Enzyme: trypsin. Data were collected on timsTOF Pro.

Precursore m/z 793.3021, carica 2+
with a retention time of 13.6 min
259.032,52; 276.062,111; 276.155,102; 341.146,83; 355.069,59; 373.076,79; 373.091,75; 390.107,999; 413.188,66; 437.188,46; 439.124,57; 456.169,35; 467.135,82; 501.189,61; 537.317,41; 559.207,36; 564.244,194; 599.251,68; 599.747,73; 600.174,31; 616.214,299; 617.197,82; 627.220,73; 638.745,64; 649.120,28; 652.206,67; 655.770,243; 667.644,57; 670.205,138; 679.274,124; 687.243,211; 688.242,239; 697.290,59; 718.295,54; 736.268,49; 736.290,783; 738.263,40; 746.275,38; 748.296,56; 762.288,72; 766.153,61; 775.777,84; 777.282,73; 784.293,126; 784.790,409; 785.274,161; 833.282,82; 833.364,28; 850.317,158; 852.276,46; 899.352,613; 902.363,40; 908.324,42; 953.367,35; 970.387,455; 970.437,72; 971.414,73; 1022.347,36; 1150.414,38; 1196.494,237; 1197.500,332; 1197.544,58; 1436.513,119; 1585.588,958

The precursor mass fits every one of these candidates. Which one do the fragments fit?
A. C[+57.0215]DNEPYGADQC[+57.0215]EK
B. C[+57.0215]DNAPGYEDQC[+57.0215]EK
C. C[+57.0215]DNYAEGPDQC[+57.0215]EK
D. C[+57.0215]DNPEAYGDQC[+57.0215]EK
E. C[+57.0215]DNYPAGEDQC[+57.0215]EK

Option D. Per candidate, the matched b and y ions number 11 for A, 9 for B, 9 for C, 15 for D and 9 for E.

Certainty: near certain
Identified fragments:
| m/z | ion |
|---|---|
| 276.062 | b2+ |
| 276.155 | y2+ |
| 341.146 | internal NPE |
| 373.076 | b3-NH3+ |
| 390.107 | b3+ |
| 456.169 | internal DNPE |
| 564.244 | y4+ |
| 616.214 | b5+ |
| 655.770 | y11++ |
| 670.205 | b6-NH3+ |
| 679.274 | y5+ |
| 687.243 | b6+ |
| 718.295 | y6-H2O+ |
| 736.290 | y6+ |
| 784.293 | precursor-H2O++ |
| 784.790 | precursor-NH3++ |
| 833.282 | b7-NH3+ |
| 850.317 | b7+ |
| 899.352 | y7+ |
| 953.367 | y8-NH3+ |
| 970.387 | y8+ |
| 1022.347 | b9+ |
| 1150.414 | b10+ |
| 1196.494 | y10+ |
| 1197.500 | y10+ 13C |
| 1585.588 | precursor+ |